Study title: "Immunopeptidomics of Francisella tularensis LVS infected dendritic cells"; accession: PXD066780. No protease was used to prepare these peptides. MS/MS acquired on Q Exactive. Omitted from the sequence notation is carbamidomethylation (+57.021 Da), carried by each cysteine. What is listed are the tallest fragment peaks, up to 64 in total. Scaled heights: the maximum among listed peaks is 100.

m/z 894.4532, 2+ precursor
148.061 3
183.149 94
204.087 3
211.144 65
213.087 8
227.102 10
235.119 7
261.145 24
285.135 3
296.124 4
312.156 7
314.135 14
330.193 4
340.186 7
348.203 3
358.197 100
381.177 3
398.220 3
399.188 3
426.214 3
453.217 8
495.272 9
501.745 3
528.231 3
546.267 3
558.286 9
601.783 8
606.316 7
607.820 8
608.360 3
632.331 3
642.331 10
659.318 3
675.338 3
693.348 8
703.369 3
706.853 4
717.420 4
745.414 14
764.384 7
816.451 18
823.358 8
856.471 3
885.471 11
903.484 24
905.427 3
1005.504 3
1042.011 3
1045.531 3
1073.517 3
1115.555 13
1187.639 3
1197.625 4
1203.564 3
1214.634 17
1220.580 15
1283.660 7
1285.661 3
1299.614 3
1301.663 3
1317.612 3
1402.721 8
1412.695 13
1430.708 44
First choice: LPHFLHASPDVSEPIE, probability 99%
Mods: none | Error: +1.6 ppm | Bond coverage: 13 of 15 | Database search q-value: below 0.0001 | Protein match: Platelet glycoprotein 4 (Cd36, Q08857) | Protein positions: 343-358 | Protein's organism: Mus musculus | Precursor neutral mass: 1786.892 Da
Interpreted peaks:
| m/z | ion |
|---|---|
| 148.061 | y(1) |
| 183.149 | a(2) |
| 211.144 | b(2) |
| 213.087 | internal-PD |
| 227.102 | internal-EP |
| 235.119 | internal-PH |
| 261.145 | y(2) |
| 285.135 | internal-HF |
| 296.124 | internal-SEP-H2O |
| 312.156 | internal-PDV |
| 314.135 | internal-SEP |
| 330.193 | b(3)-H2O |
| 340.186 | y(3)-H2O |
| 348.203 | b(3) |
| 358.197 | y(3) |
| 398.220 | internal-HFL |
| 399.188 | internal-SPDV |
| 495.272 | b(4) |
| 528.231 | internal-PDVSE |
| 558.286 | b(10)^2 |
| 607.820 | b(11)^2 |
| 608.360 | b(5) |
| 632.331 | internal-PHFLH |
| 642.331 | b(12)-H2O^2 |
| 703.369 | internal-PHFLHA |
| 706.853 | b(13)-H2O^2 |
| 717.420 | a(6) |
| 745.414 | b(6) |
| 764.384 | b(14)^2 |
| 816.451 | b(7) |
| 885.471 | b(8)-H2O |
| 903.484 | b(8) |
| 1115.555 | b(10) |
| 1214.634 | b(11) |
| 1283.660 | b(12)-H2O |
| 1301.663 | b(12) |
| 1402.721 | a(13) |
| 1412.695 | b(13)-H2O |
| 1430.708 | b(13) |